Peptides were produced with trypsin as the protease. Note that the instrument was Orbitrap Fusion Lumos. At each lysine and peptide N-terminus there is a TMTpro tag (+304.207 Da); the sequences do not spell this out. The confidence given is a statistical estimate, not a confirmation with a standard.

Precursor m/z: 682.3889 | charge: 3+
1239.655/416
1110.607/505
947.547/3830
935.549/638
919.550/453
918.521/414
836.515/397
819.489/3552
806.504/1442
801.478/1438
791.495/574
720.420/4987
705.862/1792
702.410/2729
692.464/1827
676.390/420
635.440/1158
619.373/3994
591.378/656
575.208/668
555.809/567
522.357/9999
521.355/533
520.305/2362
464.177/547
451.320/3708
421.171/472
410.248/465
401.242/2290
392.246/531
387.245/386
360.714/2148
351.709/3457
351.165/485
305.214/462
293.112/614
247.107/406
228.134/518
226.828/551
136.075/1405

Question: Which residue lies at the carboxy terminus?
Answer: The residue is lysine (K).

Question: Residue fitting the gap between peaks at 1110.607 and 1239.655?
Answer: Spacing 129.048 -> glutamate (E), residue mass 129.043.

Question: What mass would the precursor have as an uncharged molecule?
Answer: Applying (m/z − 1.00728) × 3 yields 2044.145 Da.

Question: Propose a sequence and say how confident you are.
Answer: {"SQVTVQYENGIAK": 0.99}

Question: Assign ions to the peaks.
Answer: 136.075 -> imm. Y | 228.134 -> internal QV | 293.112 -> internal YE | 305.214 -> cleaved tag | 392.246 -> b1+ | 421.171 -> internal QYE | 451.320 -> y1+ | 464.177 -> internal YENG | 520.305 -> b2+ | 522.357 -> y2+ | 591.378 -> a3+ | 619.373 -> b3+ | 635.440 -> y3+ | 676.390 -> p-H2O+++ | 692.464 -> y4+ | 702.410 -> b4-H2O+ | 720.420 -> b4+ | 791.495 -> a5+ | 801.478 -> b5-H2O+ | 806.504 -> y5+ | 819.489 -> b5+ | 918.521 -> y6-NH3+ | 919.550 -> a6+ | 935.549 -> y6+ | 947.547 -> b6+ | 1110.607 -> b7+ | 1239.655 -> b8+

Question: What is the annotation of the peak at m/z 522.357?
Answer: The signal at m/z 522.357 corresponds to y2+, namely the last 2 residues (AK), charge 1+.